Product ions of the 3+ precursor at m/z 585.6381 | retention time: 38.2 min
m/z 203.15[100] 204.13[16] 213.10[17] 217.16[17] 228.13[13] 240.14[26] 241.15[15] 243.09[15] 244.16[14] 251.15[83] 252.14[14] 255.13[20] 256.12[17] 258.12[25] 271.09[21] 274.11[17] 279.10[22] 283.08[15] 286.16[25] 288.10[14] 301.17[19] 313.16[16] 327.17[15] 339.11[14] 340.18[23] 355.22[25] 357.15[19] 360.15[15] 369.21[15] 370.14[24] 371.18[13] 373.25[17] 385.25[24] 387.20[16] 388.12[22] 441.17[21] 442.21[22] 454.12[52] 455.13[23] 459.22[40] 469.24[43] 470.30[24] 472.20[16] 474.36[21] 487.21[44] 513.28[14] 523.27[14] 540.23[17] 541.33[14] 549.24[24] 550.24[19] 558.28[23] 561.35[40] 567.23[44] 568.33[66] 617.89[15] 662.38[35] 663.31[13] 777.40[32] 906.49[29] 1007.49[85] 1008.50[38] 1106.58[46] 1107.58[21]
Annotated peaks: 288.10 is y2 +LR; 387.20 is y3 +V; 474.36 is y4 +S; 561.35 is y5 +S; 662.38 is y6 +T; 777.40 is y7 +D; 906.49 is y8 +E; 454.12 is y8++; 1007.49 is y9 +T; 1106.58 is y10 +V; 617.89 is y11++ +K; 279.10 is b2 +FM; 251.15 is a2; 663.31 is y6 isotope; 1008.50 is y9 isotope; 1107.58 is y10 isotope
Proposed peptides:
1. FMLEKVTEDTSSVLR [0.99]
Mods: none; Theoretical neutral mass: 1753.8920 Da; Precursor error: +0.2 ppm; Bond coverage: 11 of 14; Species: Homo sapiens; Neutral mass: 1753.892 Da; Order not fixed by the main ion series: F1-M2, L3-E4, L14-R15

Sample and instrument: The sample comes from Homo sapiens. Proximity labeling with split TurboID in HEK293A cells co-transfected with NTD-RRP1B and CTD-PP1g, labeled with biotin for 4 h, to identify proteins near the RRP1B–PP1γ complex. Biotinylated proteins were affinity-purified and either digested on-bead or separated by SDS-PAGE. The sample: strain: HEK293A; material: cells; genotype: co-transfected NTD-RRP1B and CTD-PP1g split TurboID; treatment: biotin labeling; time: 4 h biotin labeling; extract: streptavidin affinity purification, on-bead digestion. Proteins were proteolysed with trypsin. Peptides were fragmented with HCD and the spectra were recorded on LTQ Orbitrap. Low-resolution MS/MS; allow 0.5 m/z on fragment masses.